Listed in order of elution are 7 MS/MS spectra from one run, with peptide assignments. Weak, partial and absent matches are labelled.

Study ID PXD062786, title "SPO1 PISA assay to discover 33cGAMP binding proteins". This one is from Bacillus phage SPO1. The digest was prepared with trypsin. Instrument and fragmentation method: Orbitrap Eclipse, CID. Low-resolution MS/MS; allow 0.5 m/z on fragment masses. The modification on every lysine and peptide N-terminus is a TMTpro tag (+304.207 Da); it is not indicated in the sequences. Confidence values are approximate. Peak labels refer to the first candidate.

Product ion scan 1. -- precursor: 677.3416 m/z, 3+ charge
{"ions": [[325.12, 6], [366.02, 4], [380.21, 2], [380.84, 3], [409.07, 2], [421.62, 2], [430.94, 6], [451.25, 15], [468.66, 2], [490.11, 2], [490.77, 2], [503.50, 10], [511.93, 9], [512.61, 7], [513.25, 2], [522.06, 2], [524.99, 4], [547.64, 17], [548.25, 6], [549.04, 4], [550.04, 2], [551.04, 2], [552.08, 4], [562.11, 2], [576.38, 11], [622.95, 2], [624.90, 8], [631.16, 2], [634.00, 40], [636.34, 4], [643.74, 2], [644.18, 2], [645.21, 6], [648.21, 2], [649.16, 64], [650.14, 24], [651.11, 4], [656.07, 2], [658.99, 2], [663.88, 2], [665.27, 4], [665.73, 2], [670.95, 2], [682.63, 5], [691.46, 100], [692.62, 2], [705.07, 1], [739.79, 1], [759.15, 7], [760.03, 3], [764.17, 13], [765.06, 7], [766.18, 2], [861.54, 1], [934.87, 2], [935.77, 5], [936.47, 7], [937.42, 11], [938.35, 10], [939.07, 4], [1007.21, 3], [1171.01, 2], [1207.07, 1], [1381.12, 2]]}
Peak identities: b10++ (691.46); y3 (649.16); b9++ (634.00); y3 isotope (650.14); b7++ (547.64); y1 (451.25); y4 (764.17); b8++ (576.38); b6++ (511.93); y6 (936.47); y4 isotope (765.06); b4 (759.15); y3++ (325.12); y9++ (636.34); b2 (524.99); y2 (552.08); y7 (1007.21); b4 isotope (760.03); b4++ (380.21)
Sequence: YGPHTM[Dioxidation]AGDDPTK, highly likely
Mass error: -2.1 ppm

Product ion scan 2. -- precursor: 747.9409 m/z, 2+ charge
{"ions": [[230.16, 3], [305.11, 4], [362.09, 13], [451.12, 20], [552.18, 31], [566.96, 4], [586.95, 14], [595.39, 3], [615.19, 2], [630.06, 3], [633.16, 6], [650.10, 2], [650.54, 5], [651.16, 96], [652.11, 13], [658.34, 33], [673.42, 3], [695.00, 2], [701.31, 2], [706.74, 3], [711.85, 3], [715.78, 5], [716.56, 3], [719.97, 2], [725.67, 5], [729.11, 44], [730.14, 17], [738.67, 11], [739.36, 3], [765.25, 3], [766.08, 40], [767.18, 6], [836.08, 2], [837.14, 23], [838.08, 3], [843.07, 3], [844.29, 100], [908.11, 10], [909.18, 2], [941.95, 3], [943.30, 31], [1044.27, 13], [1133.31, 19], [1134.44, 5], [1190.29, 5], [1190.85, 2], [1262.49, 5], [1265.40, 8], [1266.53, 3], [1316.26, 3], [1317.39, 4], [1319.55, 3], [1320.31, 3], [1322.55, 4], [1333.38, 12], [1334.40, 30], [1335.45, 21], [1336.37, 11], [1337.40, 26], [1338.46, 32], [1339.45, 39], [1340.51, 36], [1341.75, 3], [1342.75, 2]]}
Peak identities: b6 (844.29); y3 (651.16); b5 (729.11); y4 (766.08); b4 (658.34); y2 (552.18); b7 (943.30); y5 (837.14); y1 (451.12); y8 (1133.31); b5 isotope (730.14); b3 (586.95); y3 isotope (652.11); b1 (362.09); b8 (1044.27); precursor-H2O++ (738.67); y6 (908.11); y3-H2O (633.16); y4 isotope (767.18); y8 isotope (1134.44); y5 isotope (838.08); a4 (630.06); y6 isotope (909.18)
Sequence: GPQAAN[Deamidated]VTK, almost certain
Mass error: -1.8 ppm

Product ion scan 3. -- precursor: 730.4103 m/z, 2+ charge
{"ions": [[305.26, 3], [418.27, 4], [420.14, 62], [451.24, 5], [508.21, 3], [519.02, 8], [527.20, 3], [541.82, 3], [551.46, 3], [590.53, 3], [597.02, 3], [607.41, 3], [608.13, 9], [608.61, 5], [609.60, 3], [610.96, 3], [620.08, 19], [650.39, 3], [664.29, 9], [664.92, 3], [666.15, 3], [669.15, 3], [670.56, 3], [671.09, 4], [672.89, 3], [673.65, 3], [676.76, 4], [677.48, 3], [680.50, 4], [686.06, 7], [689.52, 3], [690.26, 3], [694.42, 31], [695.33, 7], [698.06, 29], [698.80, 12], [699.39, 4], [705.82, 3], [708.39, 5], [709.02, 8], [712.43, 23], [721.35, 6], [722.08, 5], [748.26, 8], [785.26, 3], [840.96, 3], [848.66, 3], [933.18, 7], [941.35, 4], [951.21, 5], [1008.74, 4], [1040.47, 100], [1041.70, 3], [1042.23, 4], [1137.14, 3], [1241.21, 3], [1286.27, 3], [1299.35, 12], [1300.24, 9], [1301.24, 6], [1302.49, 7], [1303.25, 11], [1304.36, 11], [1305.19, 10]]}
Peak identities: nothing assigned
Sequence: none found

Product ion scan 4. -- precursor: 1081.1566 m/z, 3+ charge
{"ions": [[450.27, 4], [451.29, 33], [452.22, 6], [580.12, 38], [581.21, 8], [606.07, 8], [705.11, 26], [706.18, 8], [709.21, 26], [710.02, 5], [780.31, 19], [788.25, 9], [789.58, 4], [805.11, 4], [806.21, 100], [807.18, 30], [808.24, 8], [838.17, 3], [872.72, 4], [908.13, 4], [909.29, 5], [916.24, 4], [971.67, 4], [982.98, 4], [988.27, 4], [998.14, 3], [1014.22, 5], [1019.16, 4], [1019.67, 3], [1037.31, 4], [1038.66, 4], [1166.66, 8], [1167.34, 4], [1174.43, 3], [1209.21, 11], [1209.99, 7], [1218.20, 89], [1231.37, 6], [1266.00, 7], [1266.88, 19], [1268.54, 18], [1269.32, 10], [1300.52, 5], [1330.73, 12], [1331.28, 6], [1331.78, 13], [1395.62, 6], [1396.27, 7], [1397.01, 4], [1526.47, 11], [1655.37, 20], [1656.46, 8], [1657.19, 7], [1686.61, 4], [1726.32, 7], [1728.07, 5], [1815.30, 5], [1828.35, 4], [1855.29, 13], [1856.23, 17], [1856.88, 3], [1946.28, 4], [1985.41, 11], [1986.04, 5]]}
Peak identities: b5 (806.21); y18++ (1218.20); y2 (580.12); y1 (451.29); b5 isotope (807.18); y3 (709.21); b4 (705.11); b20++ (1266.88); y4 (780.31); y19++ (1268.54); b21++ (1330.73); y18-H2O++ or y18-NH3++ (1209.21); b5-H2O (788.25); b18++ (1166.66); y2 isotope (581.21); b4 isotope (706.18); b3 (606.07); b22++ (1395.62); y1 isotope (452.22); y5 (909.29); y3 isotope (710.02); b16++ (1037.31); b14++ (908.13); b13 (1686.61); y7 (1167.34)
Sequence: GEDVTPPPSDEEEEEEEEEAEEK with an M+1 precursor, almost certain
Protein's organism: Bacillus phage

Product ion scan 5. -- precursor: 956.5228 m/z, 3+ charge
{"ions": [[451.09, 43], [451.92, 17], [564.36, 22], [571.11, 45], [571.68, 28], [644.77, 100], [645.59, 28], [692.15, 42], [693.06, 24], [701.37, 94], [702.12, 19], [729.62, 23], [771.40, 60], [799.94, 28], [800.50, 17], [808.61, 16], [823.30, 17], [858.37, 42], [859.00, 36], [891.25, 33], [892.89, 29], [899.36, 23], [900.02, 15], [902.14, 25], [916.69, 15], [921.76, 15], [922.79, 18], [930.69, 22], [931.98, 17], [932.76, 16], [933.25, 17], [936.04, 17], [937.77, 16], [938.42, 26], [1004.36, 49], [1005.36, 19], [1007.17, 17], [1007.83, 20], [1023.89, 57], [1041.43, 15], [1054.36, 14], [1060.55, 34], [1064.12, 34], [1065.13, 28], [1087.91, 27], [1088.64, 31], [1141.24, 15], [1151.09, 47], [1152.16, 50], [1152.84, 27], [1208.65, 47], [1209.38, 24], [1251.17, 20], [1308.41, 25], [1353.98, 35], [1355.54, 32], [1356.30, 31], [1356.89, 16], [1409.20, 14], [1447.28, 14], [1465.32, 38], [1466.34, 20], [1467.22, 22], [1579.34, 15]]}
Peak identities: b9++ (644.77); b10++ (701.37); b12-H2O++ (771.40); b18++ (1023.89); b21++ (1152.16); b7 (1004.36); b22++ (1208.65); b8++ (571.11); y1 (451.09); y4 (692.15); b14++ (858.37); y13 (1465.32); y8 (1064.12); y19++ (1060.55); b6 (891.25); b15-H2O++ (892.89); y8 isotope (1065.13); b13-H2O++ (799.94); b19++ (1087.91); b15++ (902.14); y4 isotope (693.06); b11++ (729.62); y2 (564.36); b16++ (930.69); y13 isotope (1466.34); b7 isotope (1005.36); y16-H2O++ (922.79); y6-NH3 (933.25); y16++ (931.98); y1 isotope (451.92); y7 (1007.17); b13++ (808.61); b8 (1141.24)
Sequence: ELAESGIHFIGTGVSGGEEGALK with an M+1 precursor, almost certain

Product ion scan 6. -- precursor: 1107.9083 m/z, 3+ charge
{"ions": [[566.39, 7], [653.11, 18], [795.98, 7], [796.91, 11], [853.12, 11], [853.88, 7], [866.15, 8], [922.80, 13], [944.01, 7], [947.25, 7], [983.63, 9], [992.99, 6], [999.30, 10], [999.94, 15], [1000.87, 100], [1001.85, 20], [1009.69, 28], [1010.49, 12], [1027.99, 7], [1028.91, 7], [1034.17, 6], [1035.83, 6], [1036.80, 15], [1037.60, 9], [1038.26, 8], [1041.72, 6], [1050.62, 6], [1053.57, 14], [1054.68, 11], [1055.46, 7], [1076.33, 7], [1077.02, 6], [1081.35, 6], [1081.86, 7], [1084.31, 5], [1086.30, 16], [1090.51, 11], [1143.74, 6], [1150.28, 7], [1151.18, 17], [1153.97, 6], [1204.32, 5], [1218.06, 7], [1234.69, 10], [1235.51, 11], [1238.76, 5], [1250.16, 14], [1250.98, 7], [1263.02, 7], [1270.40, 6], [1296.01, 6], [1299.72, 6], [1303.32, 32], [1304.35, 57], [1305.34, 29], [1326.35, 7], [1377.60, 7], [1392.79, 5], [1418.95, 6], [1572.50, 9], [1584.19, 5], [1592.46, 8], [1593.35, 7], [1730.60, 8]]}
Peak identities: b16-H2O++ or b16-NH3++ (1000.87); y9 (1303.32); b16++ (1009.69); y3 (653.11); y17++ (1086.30); y16++ (1036.80); y14++ (922.80); b12++ (796.91); b5 or y5 (853.12); y20++ or b20++ (1234.69); b8 (1150.28)
Sequence: QAGYEAIIVNNNPETVSTDFSISDK with an M+1 precursor, about even; else QAGYEAIIVNN[Deamidated]NPETVSTDFSISDK, less likely; else QAGYEAIIVNNN[Deamidated]PETVSTDFSISDK, less likely

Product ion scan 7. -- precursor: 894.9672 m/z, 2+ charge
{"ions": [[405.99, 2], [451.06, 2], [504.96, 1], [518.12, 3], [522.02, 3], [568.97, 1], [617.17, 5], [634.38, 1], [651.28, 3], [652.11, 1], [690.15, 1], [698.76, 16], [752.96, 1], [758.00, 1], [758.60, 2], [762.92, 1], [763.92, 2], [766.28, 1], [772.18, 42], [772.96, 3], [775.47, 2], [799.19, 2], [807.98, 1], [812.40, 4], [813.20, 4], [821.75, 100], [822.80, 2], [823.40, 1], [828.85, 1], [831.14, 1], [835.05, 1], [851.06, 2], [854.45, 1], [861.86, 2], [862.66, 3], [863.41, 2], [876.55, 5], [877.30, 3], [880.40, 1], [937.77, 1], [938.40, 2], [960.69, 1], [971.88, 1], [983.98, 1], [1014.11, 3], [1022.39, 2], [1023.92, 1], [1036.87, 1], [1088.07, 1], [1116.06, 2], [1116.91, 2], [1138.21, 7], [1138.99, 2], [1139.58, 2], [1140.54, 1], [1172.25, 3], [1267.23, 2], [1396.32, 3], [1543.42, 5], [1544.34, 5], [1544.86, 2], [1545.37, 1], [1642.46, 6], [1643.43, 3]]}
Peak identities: b10++ (698.76); b8 (1138.21); b12 (1642.46); b11 (1543.42); b3 (617.17); b11 isotope (1544.34); b2 (518.12); b12 isotope (1643.43); y10 (1172.25); y8 (1014.11); b10 (1396.32); y4 (522.02); y7 (851.06); b6 (938.40); b9 (1267.23)
Sequence: NVVGTYSIEEFVQ, highly likely
Mass error: -3.8 ppm